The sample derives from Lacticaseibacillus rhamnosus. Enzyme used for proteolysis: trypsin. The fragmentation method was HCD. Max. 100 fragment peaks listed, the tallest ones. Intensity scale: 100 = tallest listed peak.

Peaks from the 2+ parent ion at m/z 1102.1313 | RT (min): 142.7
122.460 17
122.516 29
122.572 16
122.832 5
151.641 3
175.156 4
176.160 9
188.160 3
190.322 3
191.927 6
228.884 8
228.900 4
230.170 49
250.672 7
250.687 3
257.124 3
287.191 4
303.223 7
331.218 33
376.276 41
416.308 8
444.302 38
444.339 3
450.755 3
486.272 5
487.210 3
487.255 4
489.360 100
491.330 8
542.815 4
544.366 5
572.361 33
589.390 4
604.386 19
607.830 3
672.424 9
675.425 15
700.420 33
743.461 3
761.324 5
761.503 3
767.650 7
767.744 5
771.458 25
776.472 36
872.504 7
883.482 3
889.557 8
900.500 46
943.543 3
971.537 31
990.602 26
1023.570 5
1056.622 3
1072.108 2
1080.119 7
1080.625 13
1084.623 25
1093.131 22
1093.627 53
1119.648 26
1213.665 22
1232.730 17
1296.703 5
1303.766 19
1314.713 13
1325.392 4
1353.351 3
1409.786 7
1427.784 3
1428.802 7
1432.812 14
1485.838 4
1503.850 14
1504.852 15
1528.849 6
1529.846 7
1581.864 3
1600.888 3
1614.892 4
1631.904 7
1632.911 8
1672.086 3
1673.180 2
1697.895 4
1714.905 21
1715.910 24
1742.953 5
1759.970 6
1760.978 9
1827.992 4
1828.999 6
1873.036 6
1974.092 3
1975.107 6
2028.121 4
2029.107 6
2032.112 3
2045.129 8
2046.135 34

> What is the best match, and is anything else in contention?
1. (+229.16)-TIQQAEALETITADLK(+229.16) [confident, 99%]

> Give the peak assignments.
[(230.170, "intact tag"), (257.124, "internal QQ"), (303.223, "a1"), (331.218, "b1"), (376.276, "y1"), (416.308, "a2"), (444.302, "b2"), (489.360, "y2"), (544.366, "a3"), (572.361, "b3"), (604.386, "y3"), (672.424, "a4"), (675.425, "y4"), (700.420, "b4"), (743.461, "a5"), (771.458, "b5"), (776.472, "y5"), (872.504, "a6"), (883.482, "b6-NH3"), (889.557, "y6"), (900.500, "b6"), (943.543, "a7"), (971.537, "b7"), (990.602, "y7"), (1056.622, "a8"), (1084.623, "b8"), (1093.131, "parent-H2O++"), (1093.627, "parent-NH3++"), (1119.648, "y8"), (1213.665, "b9"), (1232.730, "y9"), (1296.703, "b10-H2O"), (1303.766, "y10"), (1314.713, "b10"), (1409.786, "b11-H2O"), (1427.784, "b11"), (1432.812, "y11"), (1485.838, "y12-H2O"), (1503.850, "y12"), (1504.852, "y12 iso1"), (1528.849, "b12"), (1529.846, "b12 iso1"), (1581.864, "b13-H2O"), (1614.892, "y13-NH3"), (1631.904, "y13"), (1632.911, "y13 iso1"), (1697.895, "b14-NH3"), (1714.905, "b14"), (1715.910, "b14 iso1"), (1742.953, "y14-NH3"), (1759.970, "y14"), (1760.978, "y14 iso1"), (1827.992, "b15"), (1828.999, "b15 iso1"), (1873.036, "y15")]

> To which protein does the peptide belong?
Adenylate kinase (adk, A0A0D6U9Y2), residues 89 to 104.

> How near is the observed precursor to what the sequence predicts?
Theoretical m/z 1102.1329; mass error -1.5 ppm.

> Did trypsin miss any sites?
Zero missed sites.

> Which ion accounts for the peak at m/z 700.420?
The signal at m/z 700.420 is annotated b4: the first 4 residues (TIQQ), charge 1+.